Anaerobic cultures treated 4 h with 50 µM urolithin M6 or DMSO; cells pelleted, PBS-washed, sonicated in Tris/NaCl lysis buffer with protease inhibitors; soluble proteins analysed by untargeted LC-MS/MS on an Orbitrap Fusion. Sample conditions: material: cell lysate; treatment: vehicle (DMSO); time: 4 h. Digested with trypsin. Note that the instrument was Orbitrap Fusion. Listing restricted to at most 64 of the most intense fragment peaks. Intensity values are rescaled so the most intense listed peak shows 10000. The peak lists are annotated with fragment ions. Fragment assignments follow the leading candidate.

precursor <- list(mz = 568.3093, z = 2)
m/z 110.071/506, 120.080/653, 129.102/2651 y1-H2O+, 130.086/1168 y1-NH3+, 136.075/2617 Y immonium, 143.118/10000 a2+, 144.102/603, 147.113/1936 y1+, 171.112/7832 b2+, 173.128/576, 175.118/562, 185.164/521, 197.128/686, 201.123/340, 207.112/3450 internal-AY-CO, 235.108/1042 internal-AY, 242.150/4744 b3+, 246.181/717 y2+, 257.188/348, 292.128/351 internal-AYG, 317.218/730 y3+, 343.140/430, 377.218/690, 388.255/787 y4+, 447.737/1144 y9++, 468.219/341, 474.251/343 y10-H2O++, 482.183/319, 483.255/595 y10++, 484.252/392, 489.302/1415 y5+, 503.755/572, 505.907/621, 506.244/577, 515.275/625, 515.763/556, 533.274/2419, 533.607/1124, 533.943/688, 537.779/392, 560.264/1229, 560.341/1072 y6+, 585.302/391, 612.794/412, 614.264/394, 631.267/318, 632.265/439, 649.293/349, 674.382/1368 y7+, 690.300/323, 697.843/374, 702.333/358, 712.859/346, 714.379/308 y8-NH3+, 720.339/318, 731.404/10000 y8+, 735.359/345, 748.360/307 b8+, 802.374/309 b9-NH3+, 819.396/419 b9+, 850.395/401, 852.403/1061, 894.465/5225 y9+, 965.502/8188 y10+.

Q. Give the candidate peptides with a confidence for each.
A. AVAYGNATAAVK - 99%

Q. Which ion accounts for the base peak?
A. The peak at m/z 143.118 is the ion a2+, which here means the first 2 residues (AV), charge 1+, minus CO.

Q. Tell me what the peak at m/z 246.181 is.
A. The annotation at m/z 246.181 is y2+, which stands for the last 2 residues (VK), charge 1+.

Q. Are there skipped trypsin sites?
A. Missed cleavages: none.